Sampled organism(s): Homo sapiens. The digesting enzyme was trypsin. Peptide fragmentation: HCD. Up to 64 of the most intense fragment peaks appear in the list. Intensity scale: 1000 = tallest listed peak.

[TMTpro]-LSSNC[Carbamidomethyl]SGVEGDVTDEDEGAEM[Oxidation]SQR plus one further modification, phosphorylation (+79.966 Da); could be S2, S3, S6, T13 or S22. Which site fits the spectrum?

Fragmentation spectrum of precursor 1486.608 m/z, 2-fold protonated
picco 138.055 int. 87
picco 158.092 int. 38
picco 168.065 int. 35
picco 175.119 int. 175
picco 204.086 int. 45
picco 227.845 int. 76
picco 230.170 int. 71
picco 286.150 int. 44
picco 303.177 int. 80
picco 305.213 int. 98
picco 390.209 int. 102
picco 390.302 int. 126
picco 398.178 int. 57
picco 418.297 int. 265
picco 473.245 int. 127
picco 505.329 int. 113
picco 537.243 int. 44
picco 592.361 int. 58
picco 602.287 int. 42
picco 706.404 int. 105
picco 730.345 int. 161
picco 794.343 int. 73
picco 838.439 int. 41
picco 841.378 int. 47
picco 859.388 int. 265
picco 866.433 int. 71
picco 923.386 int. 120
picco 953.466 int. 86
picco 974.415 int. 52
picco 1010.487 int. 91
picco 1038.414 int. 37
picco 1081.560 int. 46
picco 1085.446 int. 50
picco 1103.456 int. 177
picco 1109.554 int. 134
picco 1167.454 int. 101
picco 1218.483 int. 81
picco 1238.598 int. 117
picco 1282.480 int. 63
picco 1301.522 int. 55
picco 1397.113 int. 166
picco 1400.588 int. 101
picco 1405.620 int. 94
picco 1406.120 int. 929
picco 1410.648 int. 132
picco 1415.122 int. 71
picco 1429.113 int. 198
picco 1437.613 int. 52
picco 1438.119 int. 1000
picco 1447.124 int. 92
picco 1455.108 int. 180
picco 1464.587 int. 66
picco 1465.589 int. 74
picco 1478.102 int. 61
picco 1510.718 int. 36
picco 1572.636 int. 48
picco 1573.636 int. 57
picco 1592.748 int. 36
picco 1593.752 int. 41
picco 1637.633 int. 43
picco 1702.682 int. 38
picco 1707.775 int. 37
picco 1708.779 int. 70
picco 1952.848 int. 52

Assigned site T13: [TMTpro]-LSSNC[Carbamidomethyl]SGVEGDVT[Phospho]DEDEGAEM[Oxidation]SQR. Modification at T13 explains b8 at 1109.554, b9 at 1238.598 and b11 at 1410.648; modification at S6 does not. The evidence from y3 at 390.209, y8 at 923.386 and y10 at 1167.454 fits T13 and not S22. Evidence: b8 at 1109.554, b9 at 1238.598 and b11 at 1410.648. Fits T13. Does not fit S3.

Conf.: confident, 99%
Assigned peaks: 418.297: b1, 859.388: y8-CH4SO, 1103.456: y10-CH4SO, 175.119: y1, 730.345: y7-CH4SO, 1109.554: b8, 1410.648: b11, 473.245: y4-CH4SO, 390.302: a1, 923.386: y8, 1238.598: b9, 505.329: b2, 706.404: b4, 390.209: y3, 1167.454: y10, 305.213: whole tag, 1010.487: b7, 953.466: b6, 1218.483: y11-CH4SO, 303.177: y2, 1465.589: y13-H3PO4 iso1, 794.343: y7, 866.433: b5, 1708.779: b14-H3PO4 iso1, 1464.587: y13-H3PO4, 1282.480: y11, 1478.102: precursor-NH3 2+, 592.361: b3, 974.415: y9-CH4SO, 1437.613: precursor-H3PO4 2+, 1081.560: a8, 286.150: y2-NH3, 537.243: y4, 602.287: y5-CH4SO, 1593.752: b13-H3PO4 iso1, 838.439: a5, 158.092: y1-NH3, 1707.775: b14-H3PO4, 1038.414: y9, 1592.748: b13-H3PO4